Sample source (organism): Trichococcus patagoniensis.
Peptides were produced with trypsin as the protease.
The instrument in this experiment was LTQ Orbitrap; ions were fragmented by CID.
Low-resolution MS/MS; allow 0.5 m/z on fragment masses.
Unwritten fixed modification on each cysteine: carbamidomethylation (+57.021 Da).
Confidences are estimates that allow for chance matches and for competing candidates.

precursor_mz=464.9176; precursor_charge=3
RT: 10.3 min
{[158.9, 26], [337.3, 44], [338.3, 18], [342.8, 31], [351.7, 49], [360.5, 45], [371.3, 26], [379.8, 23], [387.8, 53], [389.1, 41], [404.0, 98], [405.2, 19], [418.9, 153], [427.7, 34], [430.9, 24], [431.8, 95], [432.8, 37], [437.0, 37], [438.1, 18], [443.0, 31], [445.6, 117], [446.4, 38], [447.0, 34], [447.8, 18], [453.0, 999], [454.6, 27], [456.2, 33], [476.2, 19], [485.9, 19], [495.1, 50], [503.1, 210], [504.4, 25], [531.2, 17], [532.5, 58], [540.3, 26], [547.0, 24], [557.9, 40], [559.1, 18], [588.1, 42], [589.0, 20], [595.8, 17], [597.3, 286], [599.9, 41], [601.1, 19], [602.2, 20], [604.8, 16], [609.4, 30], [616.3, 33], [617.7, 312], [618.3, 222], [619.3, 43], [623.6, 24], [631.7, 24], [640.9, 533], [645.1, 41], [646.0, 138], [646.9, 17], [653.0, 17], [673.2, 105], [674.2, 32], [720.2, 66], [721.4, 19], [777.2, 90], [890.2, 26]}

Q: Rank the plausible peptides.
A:
  SAGKTSSTGLVQEK (confidence 0.99)

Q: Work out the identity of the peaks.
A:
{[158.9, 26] b2, [337.3, 44] none, [338.3, 18] none, [342.8, 31] none, [351.7, 49] none, [360.5, 45] b8^2, [371.3, 26] none, [379.8, 23] none, [387.8, 53] none, [389.1, 41] b9^2, [404.0, 98] y3, [405.2, 19] y3 M+1, [418.9, 153] none, [427.7, 34] none, [430.9, 24] none, [431.8, 95] none, [432.8, 37] none, [437.0, 37] none, [438.1, 18] none, [443.0, 31] none, [445.6, 117] b10^2, [446.4, 38] none, [447.0, 34] none, [447.8, 18] none, [453.0, 999] none, [454.6, 27] none, [456.2, 33] none, [476.2, 19] none, [485.9, 19] none, [495.1, 50] b11^2, [503.1, 210] y4, [504.4, 25] none, [531.2, 17] none, [532.5, 58] none, [540.3, 26] none, [547.0, 24] none, [557.9, 40] none, [559.1, 18] none, [588.1, 42] none, [589.0, 20] none, [595.8, 17] none, [597.3, 286] none, [599.9, 41] none, [601.1, 19] none, [602.2, 20] none, [604.8, 16] none, [609.4, 30] none, [616.3, 33] y5, [617.7, 312] y12^2, [618.3, 222] none, [619.3, 43] none, [623.6, 24] none, [631.7, 24] none, [640.9, 533] none, [645.1, 41] none, [646.0, 138] none, [646.9, 17] none, [653.0, 17] none, [673.2, 105] y6, [674.2, 32] y6 M+1, [720.2, 66] b8, [721.4, 19] b8 M+1, [777.2, 90] b9, [890.2, 26] b10}

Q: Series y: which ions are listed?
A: y3, y4, y5, y6 and y12.

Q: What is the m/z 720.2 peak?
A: The peak at m/z 720.2 belongs to b8, i.e. the first 8 residues (SAGKTSST), charge 1+.